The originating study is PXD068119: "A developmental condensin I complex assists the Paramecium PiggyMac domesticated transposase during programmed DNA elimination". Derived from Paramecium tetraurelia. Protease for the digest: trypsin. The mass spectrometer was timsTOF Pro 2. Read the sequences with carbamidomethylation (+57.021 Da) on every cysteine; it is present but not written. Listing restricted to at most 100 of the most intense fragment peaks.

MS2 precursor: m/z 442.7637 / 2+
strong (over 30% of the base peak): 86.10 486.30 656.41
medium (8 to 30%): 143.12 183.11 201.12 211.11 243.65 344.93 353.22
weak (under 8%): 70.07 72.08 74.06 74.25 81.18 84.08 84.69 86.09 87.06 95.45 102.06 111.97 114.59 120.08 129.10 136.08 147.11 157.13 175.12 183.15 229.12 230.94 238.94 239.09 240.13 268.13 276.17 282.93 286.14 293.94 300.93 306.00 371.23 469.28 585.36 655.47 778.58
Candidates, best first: {"EVGIPITR": "high"}
Modifications: none
Chemical formula: C39H69N11O12
Calculated mass: 883.5127 Da
Precursor error: +0.1 ppm
Intensity explained: 69%
Bonds covered: 5 of 7
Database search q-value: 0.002
Neutral mass: 883.513 Da
Residues the ladder does not order: E1-V2, P5-I6
Fragment annotation: 70.07: P immonium | 72.08: V immonium | 74.06: T immonium | 86.10: L/I immonium | 102.06: a1 | 175.12: y1 | 201.12: a2 | 211.11: b2-18 | 229.12: b2 | 243.65: y4^2 | 268.13: b3-18 | 276.17: y2 | 286.14: b3 | 469.28: y4-17 | 486.30: y4 | 656.41: y6